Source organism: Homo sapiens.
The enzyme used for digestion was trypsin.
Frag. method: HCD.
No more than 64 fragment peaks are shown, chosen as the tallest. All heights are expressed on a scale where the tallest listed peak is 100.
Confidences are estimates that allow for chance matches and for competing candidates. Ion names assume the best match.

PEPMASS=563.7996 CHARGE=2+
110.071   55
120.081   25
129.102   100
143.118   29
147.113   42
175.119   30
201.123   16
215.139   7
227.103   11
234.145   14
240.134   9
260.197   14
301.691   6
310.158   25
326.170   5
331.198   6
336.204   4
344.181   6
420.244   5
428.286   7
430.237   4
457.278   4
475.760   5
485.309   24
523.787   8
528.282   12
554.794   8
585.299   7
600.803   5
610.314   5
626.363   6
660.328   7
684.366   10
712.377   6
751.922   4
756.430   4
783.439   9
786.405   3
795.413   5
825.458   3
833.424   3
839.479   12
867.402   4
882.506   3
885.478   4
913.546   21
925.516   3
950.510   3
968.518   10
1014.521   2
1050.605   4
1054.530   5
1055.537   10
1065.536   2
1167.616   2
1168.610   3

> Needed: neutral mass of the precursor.
Mass (neutral) 1125.585 Da, computed as (m/z − 1.00728) × 2.

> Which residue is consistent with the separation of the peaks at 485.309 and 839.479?
With a residue mass of 354.173, lysine (K) with biotinylation matches the gap of 354.170.

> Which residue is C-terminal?
Residue: lysine (K).

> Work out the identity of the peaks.
* 147.11 = y1 +K
* 260.20 = y2 +L
* 428.29 = y4 +PA
* 485.31 = y5 +G
* 839.48 = y6 +K(+226.08)
* 420.24 = y6²⁺
* 968.52 = y7 +E
* 528.28 = y8²⁺ +S
* 867.40 = b7
* 129.10 = y1-H2O
* 950.51 = y7-H2O
* 475.76 = y7-H2O²⁺
* 554.79 = prec-H2O²⁺

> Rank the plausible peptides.
* ASEK(+226.08)GPALK [0.90]

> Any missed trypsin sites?
No, none.

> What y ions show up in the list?
y1, y2, y4, y5, y6, y7 and y8.

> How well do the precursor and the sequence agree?
Calculated m/z: 563.7999; error: -0.5 ppm.